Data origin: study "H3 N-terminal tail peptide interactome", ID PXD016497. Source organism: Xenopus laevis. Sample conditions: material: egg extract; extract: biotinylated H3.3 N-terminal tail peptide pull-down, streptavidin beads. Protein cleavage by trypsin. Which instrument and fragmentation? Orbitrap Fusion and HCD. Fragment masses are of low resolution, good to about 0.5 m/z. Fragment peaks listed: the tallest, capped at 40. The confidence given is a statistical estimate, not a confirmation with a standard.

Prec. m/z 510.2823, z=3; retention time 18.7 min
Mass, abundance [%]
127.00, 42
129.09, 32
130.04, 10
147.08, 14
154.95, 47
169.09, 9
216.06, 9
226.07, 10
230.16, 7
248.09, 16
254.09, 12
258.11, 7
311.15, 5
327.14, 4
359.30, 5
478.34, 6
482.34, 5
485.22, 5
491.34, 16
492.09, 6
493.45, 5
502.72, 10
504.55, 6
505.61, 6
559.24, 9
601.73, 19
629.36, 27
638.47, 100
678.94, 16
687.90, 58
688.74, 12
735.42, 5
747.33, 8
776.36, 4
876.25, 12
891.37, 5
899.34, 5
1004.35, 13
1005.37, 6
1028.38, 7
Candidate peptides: {"GPVGTILDRKDETK": "99%"}
PTMs: none
Formula: C65H113N19O23
Calculated monoisotopic mass: 1527.8257 Da
Error: -0.4 ppm
Cleavages seen: 11 of 13
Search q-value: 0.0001
Precursor neutral mass: 1527.825 Da
Residues whose order the peaks leave open: R9-K10, D11-E12
Peak annotations:
| m/z | ion |
|---|---|
| 638.47 | y11 2+ |
| 687.90 | y12 2+ |
| 154.95 | b2 |
| 127.00 | a2 |
| 129.09 | y1-H2O |
| 629.36 | y11-H2O 2+ |
| 248.09 | y2 |
| 491.34 | y13 3+ |
| 678.94 | y12-H2O 2+ |
| 147.08 | y1 |
| 1004.35 | y8 |
| 254.09 | b3 |
| 502.72 | y8 2+ |
| 226.07 | a3 |
| 559.24 | y9 2+ |
| 230.16 | y2-H2O |
| 504.55 | parent-H2O 3+ |
| 492.09 | y4 |
| 1005.37 | y8 isotope |
| 891.37 | y7 |
| 735.42 | b8-H2O |
| 311.15 | b4 |
| 776.36 | y6 |